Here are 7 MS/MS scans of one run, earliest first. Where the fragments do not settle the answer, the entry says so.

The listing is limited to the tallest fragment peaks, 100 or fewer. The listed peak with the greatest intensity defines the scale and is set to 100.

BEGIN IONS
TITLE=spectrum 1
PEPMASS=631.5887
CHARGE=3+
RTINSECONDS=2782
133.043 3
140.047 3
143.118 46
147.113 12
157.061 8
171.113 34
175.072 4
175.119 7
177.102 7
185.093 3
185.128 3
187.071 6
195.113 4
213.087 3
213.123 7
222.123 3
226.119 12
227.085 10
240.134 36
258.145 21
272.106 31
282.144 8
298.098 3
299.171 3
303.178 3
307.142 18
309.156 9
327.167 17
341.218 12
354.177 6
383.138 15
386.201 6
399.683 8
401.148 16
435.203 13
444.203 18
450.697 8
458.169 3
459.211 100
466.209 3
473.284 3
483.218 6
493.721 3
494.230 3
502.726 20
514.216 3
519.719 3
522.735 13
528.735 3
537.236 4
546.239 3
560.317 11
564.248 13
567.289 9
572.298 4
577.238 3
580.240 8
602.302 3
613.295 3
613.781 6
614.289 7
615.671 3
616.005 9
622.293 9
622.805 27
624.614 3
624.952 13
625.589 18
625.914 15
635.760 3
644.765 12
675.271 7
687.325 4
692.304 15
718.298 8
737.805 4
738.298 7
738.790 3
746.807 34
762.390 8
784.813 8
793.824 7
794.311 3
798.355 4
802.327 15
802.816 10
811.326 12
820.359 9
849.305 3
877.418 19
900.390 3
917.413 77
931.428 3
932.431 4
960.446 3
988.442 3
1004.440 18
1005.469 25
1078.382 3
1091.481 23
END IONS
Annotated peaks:
- y(1), 147.113
- y(2), 307.142
- y(3), 444.203
- y(4), 572.298
- y(5), 687.325
- y(8)^2, 522.735
- y(9)^2, 580.240
- y(10)^2, 644.765
- y(11)^2, 718.298
- y(12)^2, 746.807
- y(13)^2, 811.326
- b(2), 272.106
- b(3), 401.148
- b(4), 458.169
- b(7), 849.305
- b(9), 1078.382
- y(6)-NH3, 798.355
- y(6)-NH3^2, 399.683
- y(8)-NH3^2, 514.216
- y(10)-H2O^2, 635.760
- y(12)-H2O^2, 737.805
- y(12)-NH3^2, 738.298
- y(13)-H2O^2, 802.327
- y(13)-NH3^2, 802.816
- b(3)-H2O, 383.138
- b(13)-H2O^2, 784.813
- prec-H2O^3, 625.589
- prec-NH3^3, 625.914
- C(cam) immonium, 133.043
Possible sequences:
#1 C[Pyro-carbamidomethyl]KEGFEDNDQDKHC[Carbamidomethyl]K 0.75

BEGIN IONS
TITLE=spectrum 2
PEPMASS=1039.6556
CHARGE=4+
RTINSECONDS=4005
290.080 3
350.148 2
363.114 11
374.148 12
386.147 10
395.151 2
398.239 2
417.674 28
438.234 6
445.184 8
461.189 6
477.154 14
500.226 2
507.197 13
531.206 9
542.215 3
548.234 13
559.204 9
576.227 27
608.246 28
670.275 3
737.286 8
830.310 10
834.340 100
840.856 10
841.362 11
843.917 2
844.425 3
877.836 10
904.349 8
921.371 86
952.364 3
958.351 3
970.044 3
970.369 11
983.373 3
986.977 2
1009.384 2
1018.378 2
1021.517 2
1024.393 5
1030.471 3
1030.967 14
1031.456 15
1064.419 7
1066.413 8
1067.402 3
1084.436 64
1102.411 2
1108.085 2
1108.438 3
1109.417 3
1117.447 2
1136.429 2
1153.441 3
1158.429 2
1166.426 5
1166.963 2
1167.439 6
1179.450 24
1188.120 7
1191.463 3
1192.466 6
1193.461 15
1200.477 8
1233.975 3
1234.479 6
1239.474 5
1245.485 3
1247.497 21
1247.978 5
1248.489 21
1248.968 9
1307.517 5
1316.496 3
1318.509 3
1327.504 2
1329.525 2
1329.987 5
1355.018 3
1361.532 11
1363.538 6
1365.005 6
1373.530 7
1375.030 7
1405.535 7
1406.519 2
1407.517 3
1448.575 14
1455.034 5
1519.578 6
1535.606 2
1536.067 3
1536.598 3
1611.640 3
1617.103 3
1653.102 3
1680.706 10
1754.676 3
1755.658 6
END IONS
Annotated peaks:
- y(4), 507.197
- y(5), 608.246
- y(6), 737.286
- y(7), 834.340
- y(7)^2, 417.674
- y(8), 921.371
- y(8)^2, 461.189
- y(9), 1084.436
- y(10), 1247.497
- y(11), 1361.532
- y(12), 1448.575
- y(13), 1611.640
- y(19)^2, 1200.477
- y(22)^2, 1375.030
- y(23)^2, 1455.034
- y(29)^3, 1193.461
- b(3), 363.114
- b(4), 477.154
- b(5), 576.227
- b(8), 970.369
- b(9), 1117.447
- b(11), 1245.485
- b(12), 1405.535
- b(15), 1754.676
- b(15)^2, 877.836
- b(17)^2, 983.373
- b(26)^2, 1617.103
- y(8)-NH3, 904.349
- y(9)-H2O, 1066.413
- y(9)-NH3, 1067.402
- y(19)-H2O^2, 1191.463
- y(20)-H2O^2, 1248.968
- b(5)-NH3, 559.204
- b(8)-H2O, 952.364
- a(5), 548.234
- internal C[Carbamidomethyl]E, 290.080
- internal PHD, 350.148
- internal C[Carbamidomethyl]NV, 374.148
- internal GAC[Carbamidomethyl]P, 386.147
- internal PC[Carbamidomethyl]H, 395.151
- internal PNKC[Carbamidomethyl], 500.226
- internal PC[Carbamidomethyl]HF, 542.215
- internal PC[Carbamidomethyl]HFGA, 670.275
Possible sequences:
#1 AMC[Carbamidomethyl]NVPC[Carbamidomethyl]HFGAC[Carbamidomethyl]PHDPNKC[Carbamidomethyl]EC[Carbamidomethyl]YSNYYSPETGC[Carbamidomethyl]DR isolated at M+2 0.98
Calculated mass: 4152.5835 Da

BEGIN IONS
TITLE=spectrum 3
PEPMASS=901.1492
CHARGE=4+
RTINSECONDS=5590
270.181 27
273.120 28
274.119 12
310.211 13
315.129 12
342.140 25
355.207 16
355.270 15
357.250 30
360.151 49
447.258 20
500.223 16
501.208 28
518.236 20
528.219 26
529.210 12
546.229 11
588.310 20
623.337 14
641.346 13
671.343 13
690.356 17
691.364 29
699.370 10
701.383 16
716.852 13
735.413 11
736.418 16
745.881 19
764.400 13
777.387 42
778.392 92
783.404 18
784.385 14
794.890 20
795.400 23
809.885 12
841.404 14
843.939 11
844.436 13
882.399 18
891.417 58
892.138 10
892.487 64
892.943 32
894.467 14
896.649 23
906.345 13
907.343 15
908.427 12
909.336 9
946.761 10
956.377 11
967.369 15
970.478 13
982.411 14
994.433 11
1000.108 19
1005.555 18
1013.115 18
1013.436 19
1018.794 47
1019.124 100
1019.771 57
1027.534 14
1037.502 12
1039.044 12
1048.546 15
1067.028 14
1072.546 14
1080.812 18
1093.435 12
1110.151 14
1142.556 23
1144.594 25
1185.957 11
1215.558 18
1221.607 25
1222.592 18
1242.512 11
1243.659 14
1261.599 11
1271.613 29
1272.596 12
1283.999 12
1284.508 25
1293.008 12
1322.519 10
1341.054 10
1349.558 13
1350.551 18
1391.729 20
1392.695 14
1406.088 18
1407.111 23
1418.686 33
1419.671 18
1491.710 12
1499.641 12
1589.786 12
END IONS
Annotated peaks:
- y(3), 357.250
- y(10), 1144.594
- y(11), 1243.659
- y(13)^2, 764.400
- y(15)^2, 892.943
- y(19)^2, 1067.028
- y(28)^3, 1018.794
- y(29)^3, 1080.812
- b(3), 273.120
- b(4), 360.151
- b(5), 546.229
- b(4)-H2O, 342.140
- b(5)-H2O, 528.219
- b(5)-NH3, 529.210
- a(5), 518.236
- y(28)^3 M+1, 1019.124
Possible sequences:
#1 TGNSWGC[Carbamidomethyl]DSDGC[Carbamidomethyl]GLGHGPQEHFVNC[Carbamidomethyl]ADITIIPK isolated at M+2 0.85
Calculated mass: 3598.5664 Da

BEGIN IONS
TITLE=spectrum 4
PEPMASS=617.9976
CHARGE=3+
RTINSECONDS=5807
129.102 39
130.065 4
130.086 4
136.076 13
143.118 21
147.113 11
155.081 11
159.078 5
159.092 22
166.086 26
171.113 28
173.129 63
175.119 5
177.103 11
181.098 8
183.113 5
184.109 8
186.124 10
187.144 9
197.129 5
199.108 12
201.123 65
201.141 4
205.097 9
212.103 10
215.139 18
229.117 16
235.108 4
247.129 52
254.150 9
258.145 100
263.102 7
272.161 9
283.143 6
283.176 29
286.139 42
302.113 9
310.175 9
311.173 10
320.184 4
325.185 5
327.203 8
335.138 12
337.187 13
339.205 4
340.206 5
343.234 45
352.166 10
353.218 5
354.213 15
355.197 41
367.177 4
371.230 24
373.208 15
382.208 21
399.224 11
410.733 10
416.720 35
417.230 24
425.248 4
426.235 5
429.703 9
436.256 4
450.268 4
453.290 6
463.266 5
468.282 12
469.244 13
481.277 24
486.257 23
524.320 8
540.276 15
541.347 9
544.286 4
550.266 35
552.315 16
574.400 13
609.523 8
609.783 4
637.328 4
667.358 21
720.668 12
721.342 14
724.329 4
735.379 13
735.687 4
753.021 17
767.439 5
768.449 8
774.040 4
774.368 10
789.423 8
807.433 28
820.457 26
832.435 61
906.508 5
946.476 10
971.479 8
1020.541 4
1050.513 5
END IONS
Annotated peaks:
- y(1), 166.086
- y(2), 352.166
- y(4), 550.266
- y(6), 735.379
- y(7), 832.435
- y(7)^2, 416.720
- y(8), 946.476
- b(2), 171.113
- b(4), 325.185
- b(5), 382.208
- b(6), 481.277
- b(7), 552.315
- b(10), 807.433
- b(11), 906.508
- b(12), 1020.541
- b(6)-H2O, 463.266
- b(10)-H2O, 789.423
- a(2), 143.118
- a(5), 354.213
- a(7), 524.320
- internal GPG, 212.103
- internal PGV, 254.150
- internal TGV, 258.145
- internal PGK, 283.176
- internal VNP, 311.173
- internal KPT, 327.203
- internal PTGV, 355.197
- internal PTGVN, 469.244
- internal PGKPTW, 667.358
- W immonium, 159.092
Possible sequences:
#1 VAGPGVAPTGVNPGKPTWF 0.99
Calculated mass: 1850.9679 Da
Mass error: +1.6 ppm

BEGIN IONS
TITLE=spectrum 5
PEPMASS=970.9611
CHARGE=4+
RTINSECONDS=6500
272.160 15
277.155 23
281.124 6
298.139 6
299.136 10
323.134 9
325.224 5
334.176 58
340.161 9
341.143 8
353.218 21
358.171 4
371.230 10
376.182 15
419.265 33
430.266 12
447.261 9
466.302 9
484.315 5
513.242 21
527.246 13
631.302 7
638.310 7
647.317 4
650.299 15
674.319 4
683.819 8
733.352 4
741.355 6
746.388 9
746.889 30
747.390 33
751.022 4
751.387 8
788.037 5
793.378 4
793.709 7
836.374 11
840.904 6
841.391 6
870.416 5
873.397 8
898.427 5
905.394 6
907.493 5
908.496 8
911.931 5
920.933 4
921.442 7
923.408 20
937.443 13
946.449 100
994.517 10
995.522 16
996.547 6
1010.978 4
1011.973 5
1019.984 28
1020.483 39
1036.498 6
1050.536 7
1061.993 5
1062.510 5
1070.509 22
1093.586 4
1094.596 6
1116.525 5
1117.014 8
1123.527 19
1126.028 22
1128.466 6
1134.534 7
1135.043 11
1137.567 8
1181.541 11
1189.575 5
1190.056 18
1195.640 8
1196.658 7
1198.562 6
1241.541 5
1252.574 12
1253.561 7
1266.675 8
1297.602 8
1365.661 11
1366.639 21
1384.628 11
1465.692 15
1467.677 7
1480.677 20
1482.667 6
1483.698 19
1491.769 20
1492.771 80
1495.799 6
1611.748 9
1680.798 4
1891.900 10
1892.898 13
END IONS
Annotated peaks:
- y(4), 376.182
- y(5), 513.242
- y(6), 650.299
- y(7), 836.374
- y(8), 923.408
- y(9), 1036.498
- y(10), 1123.527
- y(11), 1252.574
- y(12), 1365.661
- y(13), 1480.677
- y(15), 1680.798
- y(15)^2, 840.904
- y(17), 1891.900
- y(17)^2, 946.449
- y(17)^3, 631.302
- y(18)^2, 1019.984
- y(19)^2, 1070.509
- y(20)^2, 1134.534
- y(21)^2, 1198.562
- b(3), 272.160
- b(4), 371.230
- b(5), 484.315
- b(9), 1050.536
- b(10), 1137.567
- b(11), 1297.602
- b(12), 1384.628
- b(13), 1483.698
- b(14), 1611.748
- b(15)^2, 870.416
- b(16)^2, 920.933
- y(4)-H2O, 358.171
- y(8)-H2O, 905.394
- y(12)-H2O^2, 674.319
- y(17)-H2O^2, 937.443
- y(18)-H2O^2, 1010.978
- y(19)-NH3^2, 1061.993
- y(20)-NH3^2, 1126.028
- y(21)-H2O^2, 1189.575
- y(21)-NH3^2, 1190.056
- b(4)-H2O, 353.218
- b(5)-H2O, 466.302
- b(12)-H2O^2, 683.819
- b(13)-H2O, 1465.692
- b(13)-H2O^2, 733.352
- b(16)-H2O^2, 911.931
- internal PNS-H2O, 281.124
- internal PNS, 299.136
- internal PNSID, 527.246
- b(16)^2 M+1, 921.442
- y(18)^2 M+1, 1020.483
- y(20)^2 M+1, 1135.043
- y(17) M+1, 1892.898
Possible sequences:
#1 GLTVLWNHESC[Carbamidomethyl]SVQQTFPNSIDLESLSWHHGGDK isolated at M+2 0.99
Calculated mass: 3877.8118 Da

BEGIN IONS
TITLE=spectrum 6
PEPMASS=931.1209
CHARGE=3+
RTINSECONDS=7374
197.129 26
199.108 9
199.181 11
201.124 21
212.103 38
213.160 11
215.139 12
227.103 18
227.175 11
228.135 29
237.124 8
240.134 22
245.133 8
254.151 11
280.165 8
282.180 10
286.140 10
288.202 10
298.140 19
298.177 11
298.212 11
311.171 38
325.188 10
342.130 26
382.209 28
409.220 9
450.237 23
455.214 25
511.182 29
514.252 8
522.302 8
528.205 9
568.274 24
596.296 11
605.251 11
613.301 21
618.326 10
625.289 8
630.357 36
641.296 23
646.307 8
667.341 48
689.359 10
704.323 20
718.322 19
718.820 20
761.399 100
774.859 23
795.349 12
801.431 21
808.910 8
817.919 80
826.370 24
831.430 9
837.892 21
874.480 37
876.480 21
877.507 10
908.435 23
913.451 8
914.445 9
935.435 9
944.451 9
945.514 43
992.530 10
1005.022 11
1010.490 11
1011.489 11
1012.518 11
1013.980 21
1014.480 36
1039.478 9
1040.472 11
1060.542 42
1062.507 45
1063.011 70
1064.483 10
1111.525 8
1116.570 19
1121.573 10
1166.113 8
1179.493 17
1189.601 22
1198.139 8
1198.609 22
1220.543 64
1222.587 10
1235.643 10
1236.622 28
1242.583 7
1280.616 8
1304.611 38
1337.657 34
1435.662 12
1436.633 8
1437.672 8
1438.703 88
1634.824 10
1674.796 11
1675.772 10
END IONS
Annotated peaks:
- y(2), 288.202
- y(5), 630.357
- y(6), 761.399
- y(7), 874.480
- y(8), 945.514
- y(9), 1060.542
- y(10), 1189.601
- y(11), 1304.611
- y(12), 1435.662
- y(12)^2, 718.322
- y(15), 1674.796
- y(15)^2, 837.892
- y(19)^2, 1013.980
- y(20)^2, 1062.507
- b(3), 286.140
- b(6), 596.296
- b(7), 667.341
- b(12), 1116.570
- internal APA, 240.134
- internal VPN, 311.171
- internal PNVA, 382.209
- internal PPPSA, 450.237
- y(12)^2 M+1, 718.820
- y(19)^2 M+1, 1014.480
- y(20)^2 M+1, 1063.011
Possible sequences:
#1 GEVPNVAPPPSAPAAMDEDAIMNEVLR isolated at M+1 0.99
Calculated mass: 2789.3364 Da

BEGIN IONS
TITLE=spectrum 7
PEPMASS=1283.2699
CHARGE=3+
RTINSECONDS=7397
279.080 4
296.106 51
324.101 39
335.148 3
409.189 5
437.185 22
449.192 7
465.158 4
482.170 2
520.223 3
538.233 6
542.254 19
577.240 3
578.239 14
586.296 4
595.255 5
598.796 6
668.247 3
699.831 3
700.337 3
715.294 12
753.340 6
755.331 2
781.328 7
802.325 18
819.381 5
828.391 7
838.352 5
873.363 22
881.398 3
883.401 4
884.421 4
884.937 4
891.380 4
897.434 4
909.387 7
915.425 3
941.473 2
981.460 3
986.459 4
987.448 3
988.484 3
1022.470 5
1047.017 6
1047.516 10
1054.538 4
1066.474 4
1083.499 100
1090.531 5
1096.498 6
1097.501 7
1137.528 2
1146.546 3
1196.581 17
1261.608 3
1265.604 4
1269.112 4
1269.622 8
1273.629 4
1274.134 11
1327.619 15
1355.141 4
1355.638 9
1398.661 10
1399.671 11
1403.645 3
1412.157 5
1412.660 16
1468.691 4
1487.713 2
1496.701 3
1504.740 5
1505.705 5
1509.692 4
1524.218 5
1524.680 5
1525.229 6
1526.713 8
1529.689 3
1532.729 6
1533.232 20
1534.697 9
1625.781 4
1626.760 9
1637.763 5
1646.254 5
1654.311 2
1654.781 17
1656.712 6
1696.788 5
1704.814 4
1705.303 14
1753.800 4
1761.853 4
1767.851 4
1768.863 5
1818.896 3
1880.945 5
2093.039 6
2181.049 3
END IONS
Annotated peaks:
- y(2), 335.148
- y(3), 449.192
- y(4), 578.239
- y(5), 715.294
- y(6), 802.325
- y(7), 873.363
- y(8), 986.459
- y(9), 1083.499
- y(9)^2, 542.254
- y(10), 1196.581
- y(10)^2, 598.796
- y(11), 1327.619
- y(12), 1398.661
- y(12)^2, 699.831
- y(13), 1526.713
- y(14), 1654.781
- y(15), 1767.851
- y(15)^2, 884.421
- y(16), 1880.945
- y(18), 2093.039
- y(18)^2, 1047.017
- y(19)^2, 1090.531
- y(22)^2, 1269.112
- y(24)^2, 1355.141
- y(25)^2, 1412.157
- y(26)^2, 1468.691
- y(28)^2, 1532.729
- y(29)^2, 1625.781
- y(31)^2, 1704.814
- b(2), 324.101
- b(3), 437.185
- b(4), 538.233
- b(5), 595.255
- b(6), 781.328
- b(7), 838.352
- b(8), 909.387
- b(9), 1022.470
- y(9)-NH3, 1066.474
- y(13)-NH3, 1509.692
- y(14)-NH3, 1637.763
- y(14)-NH3^2, 819.381
- y(25)-NH3^2, 1403.645
- y(28)-NH3^2, 1524.218
- b(4)-H2O, 520.223
- b(5)-H2O, 577.240
- b(8)-H2O, 891.380
- a(2), 296.106
- a(3), 409.189
- a(6), 753.340
- a(8), 881.398
- y(12)^2 M+1, 700.337
- y(18)^2 M+1, 1047.516
- y(22)^2 M+1, 1269.622
- y(24)^2 M+1, 1355.638
- y(12) M+1, 1399.671
- y(25)^2 M+1, 1412.660
- y(28)^2 M+1, 1533.232
- y(31)^2 M+1, 1705.303
- y(15) M+1, 1768.863
Possible sequences:
#1 C[Carbamidomethyl]YITGWGAINGDTQQSPDILQQAMLPIASHENC[Carbamidomethyl]R isolated at M+3 0.85
#2 C[Carbamidomethyl]YITGWGAIN[Deamidated]GDTQQSPDILQQAMLPIASHENC[Carbamidomethyl]R isolated at M+2 0.15
Deamidation and a 13C precursor both add about 1 Da.
Calculated mass: 3843.7767 Da

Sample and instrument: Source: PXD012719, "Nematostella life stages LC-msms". The sample was taken from Nematostella vectensis. The proteins underwent trypsin digestion. MS2 spectra: HCD, acquired on Q Exactive.